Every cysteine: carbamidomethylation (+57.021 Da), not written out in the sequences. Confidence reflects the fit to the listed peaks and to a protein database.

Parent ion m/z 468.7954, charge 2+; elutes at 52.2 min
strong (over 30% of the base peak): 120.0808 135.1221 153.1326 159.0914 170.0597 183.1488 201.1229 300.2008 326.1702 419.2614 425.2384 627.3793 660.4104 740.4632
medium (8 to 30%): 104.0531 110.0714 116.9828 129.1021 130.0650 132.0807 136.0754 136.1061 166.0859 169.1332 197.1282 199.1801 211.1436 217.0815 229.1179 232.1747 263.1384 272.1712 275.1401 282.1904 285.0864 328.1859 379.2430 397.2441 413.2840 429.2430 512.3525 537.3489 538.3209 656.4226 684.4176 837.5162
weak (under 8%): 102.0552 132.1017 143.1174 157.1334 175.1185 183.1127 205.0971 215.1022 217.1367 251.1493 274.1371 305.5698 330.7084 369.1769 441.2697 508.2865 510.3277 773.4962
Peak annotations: 153.1326: y1, 300.2008: y2, 413.2840: y3, 512.3525: y4, 627.3793: y5, 740.4632: y6, 837.5162: y7, 419.2614: y7^2+, 197.1282: b2, 425.2384: b4, 135.1221: y1-18, 136.1061: y1-17, 282.1904: y2-18, 169.1332: a2, 397.2441: a4, 183.1488: internal PL-28, 201.1229: internal LD-28, 211.1436: internal PL, 215.1022: internal DV, 229.1179: internal LD, 326.1702: internal PLD, 328.1859: internal LDV, 441.2697: internal LDVI, 538.3209: internal PLDVI, 120.0808: Imm-F
Sequence: VPLDVIFK[Label:13C(6)] (high, 99%)
Molecular formula: C40[13C]6H75N9O11
Calculated monoisotopic mass: 935.5787 Da
Explained intensity: 62%
Bond coverage: 7 of 7
Taxon: Mus musculus

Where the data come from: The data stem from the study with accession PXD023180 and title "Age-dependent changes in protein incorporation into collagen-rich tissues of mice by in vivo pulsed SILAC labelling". In terms of species, the sample is from Mus musculus. Sample details: treatment: pulsed SILAC heavy lysine diet. The peptides come from proteins digested with trypsin. Method used for fragmentation: HCD.